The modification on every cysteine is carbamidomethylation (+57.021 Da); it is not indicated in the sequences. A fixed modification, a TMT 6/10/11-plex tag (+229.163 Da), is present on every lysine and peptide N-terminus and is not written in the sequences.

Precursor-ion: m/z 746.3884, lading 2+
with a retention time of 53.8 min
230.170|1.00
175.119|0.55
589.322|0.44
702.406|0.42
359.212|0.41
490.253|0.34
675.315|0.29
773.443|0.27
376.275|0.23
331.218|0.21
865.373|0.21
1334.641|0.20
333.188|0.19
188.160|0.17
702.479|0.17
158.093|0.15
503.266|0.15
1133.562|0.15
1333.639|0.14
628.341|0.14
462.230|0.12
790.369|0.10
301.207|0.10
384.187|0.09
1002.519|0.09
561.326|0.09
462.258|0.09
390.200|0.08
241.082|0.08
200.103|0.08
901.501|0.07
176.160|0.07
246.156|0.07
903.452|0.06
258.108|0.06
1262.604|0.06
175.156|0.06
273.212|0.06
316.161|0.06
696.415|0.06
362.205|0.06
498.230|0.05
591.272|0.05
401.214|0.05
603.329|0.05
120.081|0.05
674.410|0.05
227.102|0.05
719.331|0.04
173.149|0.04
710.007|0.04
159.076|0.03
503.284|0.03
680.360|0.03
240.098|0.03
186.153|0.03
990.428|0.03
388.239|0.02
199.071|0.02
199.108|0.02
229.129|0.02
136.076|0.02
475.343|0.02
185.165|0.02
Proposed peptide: EMVLAQEESAR (99%)
Chemical formula: C59[13C]4H107N16[15N]O22S
Theoretical neutral mass: 1490.7602 Da
Mass error: +1.4 ppm
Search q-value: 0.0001
Protein match: ELKS/Rab6-interacting/CAST family member 1 (Erc1, Q99MI1)
Position in protein: 861-871
Species: Mus musculus
Assigned peaks:
| m/z | ion |
|---|---|
| 175.12 | y1 |
| 246.16 | y2 |
| 333.19 | y3 |
| 462.23 | y4 |
| 591.27 | y5 |
| 719.33 | y6 |
| 790.37 | y7 |
| 903.45 | y8 |
| 1002.52 | y9 |
| 1133.56 | y10 |
| 359.21 | b1 |
| 490.25 | b2 |
| 589.32 | b3 |
| 702.41 | b4 |
| 773.44 | b5 |
| 901.50 | b6 |
| 158.09 | y1-17 |
| 229.13 | y2-17 |
| 316.16 | y3-17 |
| 331.22 | a1 |
| 462.26 | a2 |
| 561.33 | a3 |
| 674.41 | a4 |
| 159.08 | internal-SA |
| 200.10 | internal-AQ |
| 240.10 | internal-QE-18 |
| 258.11 | internal-QE |
| 230.17 | tag ion |
Further peaks fit a co-eluting peptide: CLSCDLNPER/2 at m/z 746.86, with y3 401.21, b2 503.28, y5 628.34, b5 865.37, y8 990.43

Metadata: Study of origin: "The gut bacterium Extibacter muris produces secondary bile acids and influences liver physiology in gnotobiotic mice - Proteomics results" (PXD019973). Species of origin: Mus musculus. Sample details: material: liver. The digest was prepared with trypsin. Spectra from Q Exactive HF.